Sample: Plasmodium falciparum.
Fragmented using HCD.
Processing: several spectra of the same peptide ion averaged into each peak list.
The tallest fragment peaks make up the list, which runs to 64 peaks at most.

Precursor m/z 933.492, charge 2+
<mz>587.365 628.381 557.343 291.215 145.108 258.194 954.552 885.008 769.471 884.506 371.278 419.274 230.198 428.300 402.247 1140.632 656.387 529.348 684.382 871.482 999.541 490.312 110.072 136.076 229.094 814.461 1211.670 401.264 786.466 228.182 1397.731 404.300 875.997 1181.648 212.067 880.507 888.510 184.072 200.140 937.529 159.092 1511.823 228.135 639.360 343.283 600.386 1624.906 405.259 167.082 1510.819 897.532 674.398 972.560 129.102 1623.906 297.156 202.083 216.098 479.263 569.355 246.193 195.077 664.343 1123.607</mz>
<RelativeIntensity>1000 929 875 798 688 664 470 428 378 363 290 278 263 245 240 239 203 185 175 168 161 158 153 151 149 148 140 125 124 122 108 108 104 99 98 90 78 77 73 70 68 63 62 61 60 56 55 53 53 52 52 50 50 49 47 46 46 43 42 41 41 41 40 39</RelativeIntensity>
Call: [+144.1021]-LIGEAWGQLS[+79.9663]PAQK[+144.1021]
How sure: very high
Share of listed intensity explained: 82% | Stretches of unproven order: L9-S10
Labelled peaks: 145.11 (intact tag), 159.09 (imm. W), 230.20 (a1), 258.19 (b1), 291.22 (y1), 297.16 (int PAQ), 343.28 (a2), 371.28 (b2), 401.26 (y2-18), 402.25 (y2-17), 419.27 (y2), 428.30 (b3), 490.31 (y3), 529.35 (a4), 557.34 (b4), 569.36 (y4-18), 587.37 (y4), 600.39 (a5), 628.38 (b5), 656.39 (y5-98), 769.47 (y6-98), 786.47 (a6), 814.46 (b6), 871.48 (b7), 884.51 (p-98^2), 885.01 (p-98^2+i), 897.53 (y7-98), 954.55 (y8-98), 999.54 (b8), 1140.63 (y9-98), 1181.65 (b10-98), 1211.67 (y10-98), 1397.73 (y12-98), 1510.82 (y13-98), 1511.82 (y13-98+i)